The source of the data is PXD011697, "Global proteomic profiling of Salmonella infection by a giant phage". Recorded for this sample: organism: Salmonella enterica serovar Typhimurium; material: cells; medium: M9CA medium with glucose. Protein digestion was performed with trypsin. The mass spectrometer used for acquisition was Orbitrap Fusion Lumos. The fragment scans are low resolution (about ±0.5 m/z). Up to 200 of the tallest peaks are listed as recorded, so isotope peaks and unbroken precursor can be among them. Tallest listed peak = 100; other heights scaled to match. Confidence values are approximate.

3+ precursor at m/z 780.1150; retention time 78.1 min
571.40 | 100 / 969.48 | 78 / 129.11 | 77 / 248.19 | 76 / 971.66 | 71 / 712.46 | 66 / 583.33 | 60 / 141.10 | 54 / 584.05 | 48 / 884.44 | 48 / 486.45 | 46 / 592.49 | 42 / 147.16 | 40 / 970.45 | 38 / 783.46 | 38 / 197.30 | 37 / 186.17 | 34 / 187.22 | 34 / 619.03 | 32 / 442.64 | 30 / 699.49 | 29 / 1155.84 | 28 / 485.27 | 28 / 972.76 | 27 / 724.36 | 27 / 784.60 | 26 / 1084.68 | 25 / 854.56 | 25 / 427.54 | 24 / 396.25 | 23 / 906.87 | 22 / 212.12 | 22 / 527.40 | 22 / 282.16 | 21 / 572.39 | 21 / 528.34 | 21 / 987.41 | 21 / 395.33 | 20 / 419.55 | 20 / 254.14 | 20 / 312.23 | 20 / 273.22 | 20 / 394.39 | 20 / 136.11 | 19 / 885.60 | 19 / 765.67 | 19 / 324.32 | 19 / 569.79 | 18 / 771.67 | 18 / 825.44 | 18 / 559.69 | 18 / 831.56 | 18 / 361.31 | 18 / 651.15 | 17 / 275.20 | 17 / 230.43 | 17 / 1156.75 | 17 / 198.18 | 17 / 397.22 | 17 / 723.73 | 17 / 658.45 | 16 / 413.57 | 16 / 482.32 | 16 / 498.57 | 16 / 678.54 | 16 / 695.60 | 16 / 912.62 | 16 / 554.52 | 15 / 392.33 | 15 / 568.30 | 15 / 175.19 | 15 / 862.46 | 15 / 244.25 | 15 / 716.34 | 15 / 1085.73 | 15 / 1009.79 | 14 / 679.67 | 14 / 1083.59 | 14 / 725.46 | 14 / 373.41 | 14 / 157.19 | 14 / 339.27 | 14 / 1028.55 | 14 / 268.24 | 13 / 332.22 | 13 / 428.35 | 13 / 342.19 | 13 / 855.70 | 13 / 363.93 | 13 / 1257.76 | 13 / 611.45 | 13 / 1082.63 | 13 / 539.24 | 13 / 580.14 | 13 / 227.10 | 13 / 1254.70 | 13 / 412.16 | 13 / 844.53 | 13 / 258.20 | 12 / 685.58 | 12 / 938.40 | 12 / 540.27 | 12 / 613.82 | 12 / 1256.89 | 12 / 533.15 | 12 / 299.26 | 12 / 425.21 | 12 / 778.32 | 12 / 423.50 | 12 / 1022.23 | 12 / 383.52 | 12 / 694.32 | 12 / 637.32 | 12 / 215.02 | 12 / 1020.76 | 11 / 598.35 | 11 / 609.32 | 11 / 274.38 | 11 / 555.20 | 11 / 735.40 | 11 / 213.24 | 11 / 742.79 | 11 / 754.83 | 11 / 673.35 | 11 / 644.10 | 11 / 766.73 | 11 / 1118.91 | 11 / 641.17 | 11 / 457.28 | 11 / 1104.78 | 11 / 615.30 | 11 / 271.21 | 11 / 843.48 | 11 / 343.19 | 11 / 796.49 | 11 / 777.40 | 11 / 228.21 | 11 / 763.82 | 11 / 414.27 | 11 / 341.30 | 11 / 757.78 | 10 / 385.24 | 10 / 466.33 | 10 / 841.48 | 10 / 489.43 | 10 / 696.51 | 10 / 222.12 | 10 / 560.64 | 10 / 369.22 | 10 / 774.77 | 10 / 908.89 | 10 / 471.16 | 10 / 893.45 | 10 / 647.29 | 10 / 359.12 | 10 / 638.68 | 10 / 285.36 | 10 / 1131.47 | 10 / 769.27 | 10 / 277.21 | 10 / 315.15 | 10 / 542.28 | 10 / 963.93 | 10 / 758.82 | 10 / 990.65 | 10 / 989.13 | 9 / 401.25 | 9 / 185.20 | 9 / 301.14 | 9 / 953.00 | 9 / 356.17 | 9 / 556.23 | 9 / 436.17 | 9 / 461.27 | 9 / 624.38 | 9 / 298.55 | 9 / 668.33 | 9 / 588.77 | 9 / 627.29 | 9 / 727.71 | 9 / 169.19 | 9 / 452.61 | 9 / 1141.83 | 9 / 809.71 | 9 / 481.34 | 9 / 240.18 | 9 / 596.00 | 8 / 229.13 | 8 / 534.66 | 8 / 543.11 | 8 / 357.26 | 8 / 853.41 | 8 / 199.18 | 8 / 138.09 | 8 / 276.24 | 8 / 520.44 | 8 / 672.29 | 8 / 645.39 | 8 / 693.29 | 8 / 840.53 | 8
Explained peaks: 129.11 (y1-H2O+) | 147.16 (y1+) | 248.19 (y2+) | 271.21 (a2+) | 299.26 (b2+) | 361.31 (y3+) | 486.45 (y9++) | 527.40 (b4+) | 571.40 (y5+) | 572.39 (y5+ 13C) | 583.33 (b11-H2O++) | 592.49 (b11++) | 619.03 (b12-H2O++) | 685.58 (y13++) | 699.49 (y6+) | 712.46 (b6+) | 783.46 (b7+) | 854.56 (b8+) | 855.70 (b8+ 13C) | 884.44 (y8+ or b17++) | 969.48 (b9+) | 970.45 (b9+ 13C) | 971.66 (y9+) | 972.76 (y9+ 13C) | 1020.76 (y20++) | 1082.63 (b10+) | 1084.68 (y10+) | 1085.73 (y10+ 13C) | 1254.70 (b12+)
Candidate peptides:
  K(+57.02)LLDNAAADLTAISGQKPLITK (75%)
  (+57.02)-KLLDNAAADLTAISGQKPLITK (10%)
Positional isomers that this scan does not fully resolve.
Measured neutral mass: 2337.323 Da